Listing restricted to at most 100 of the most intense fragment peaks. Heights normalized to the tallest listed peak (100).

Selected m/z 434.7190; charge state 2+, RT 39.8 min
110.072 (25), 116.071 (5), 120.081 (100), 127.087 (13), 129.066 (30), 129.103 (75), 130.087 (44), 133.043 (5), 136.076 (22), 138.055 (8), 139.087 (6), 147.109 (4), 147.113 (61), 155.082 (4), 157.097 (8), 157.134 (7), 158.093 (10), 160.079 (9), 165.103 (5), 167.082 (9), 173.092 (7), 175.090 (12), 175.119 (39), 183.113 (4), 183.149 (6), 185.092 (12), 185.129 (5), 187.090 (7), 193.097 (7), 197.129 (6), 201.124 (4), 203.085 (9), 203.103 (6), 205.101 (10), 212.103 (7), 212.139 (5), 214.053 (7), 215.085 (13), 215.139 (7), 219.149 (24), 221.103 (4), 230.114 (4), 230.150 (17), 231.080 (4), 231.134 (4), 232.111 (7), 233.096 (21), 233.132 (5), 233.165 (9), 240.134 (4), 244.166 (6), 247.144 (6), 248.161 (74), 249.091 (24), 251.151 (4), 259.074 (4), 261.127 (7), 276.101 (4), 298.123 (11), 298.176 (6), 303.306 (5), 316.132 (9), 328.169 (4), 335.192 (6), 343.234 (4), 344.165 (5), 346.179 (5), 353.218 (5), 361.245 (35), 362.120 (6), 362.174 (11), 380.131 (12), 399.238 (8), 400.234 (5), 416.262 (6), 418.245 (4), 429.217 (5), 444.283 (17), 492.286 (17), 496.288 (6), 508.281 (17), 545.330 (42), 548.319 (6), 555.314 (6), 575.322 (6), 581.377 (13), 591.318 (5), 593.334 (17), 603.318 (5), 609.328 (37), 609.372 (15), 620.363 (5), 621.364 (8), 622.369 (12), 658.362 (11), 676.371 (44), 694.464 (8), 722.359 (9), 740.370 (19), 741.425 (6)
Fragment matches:
- b2, 129.066
- y1-H2O, 129.103
- y1-NH3, 130.087
- y1, 147.113
- b3-CH4SO, 212.103
- y2-H2O, 230.150
- y2-NH3, 231.134
- y2, 248.161
- b3, 276.101
- int. TML-H2O, 328.169
- y3-H2O, 343.234
- int. TML, 346.179
- y3, 361.245
- int. M[Oxidation]TM-H2O, 362.120
- y6-NH3(2+), 362.174
- int. M[Oxidation]TM, 380.131
- y4, 492.286
- y5-H2O, 575.322
- y5, 593.334
- y6-CH4SO, 676.371
- y6-H2O, 722.359
- y6, 740.370
Interpretation: GAM[Oxidation]TMLTK
Probability correct: 0.80
Other possibilities: GAMTM[Oxidation]LTK (0.15)
From protein: Carbonyl reductase [NADPH] 2 (Cbr2, P08074)
Organism: Mus musculus
Observed mass: 867.423 Da

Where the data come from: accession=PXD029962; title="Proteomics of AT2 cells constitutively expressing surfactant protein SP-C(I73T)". This one is from Mus musculus. Recorded for this sample: strain: C57BL/6J; material: isolated lung alveolar type 2 cells; genotype: wild type (WT/CreERT). The proteins were cleaved with trypsin. Instrument: Q Exactive HF (fragmentation by HCD).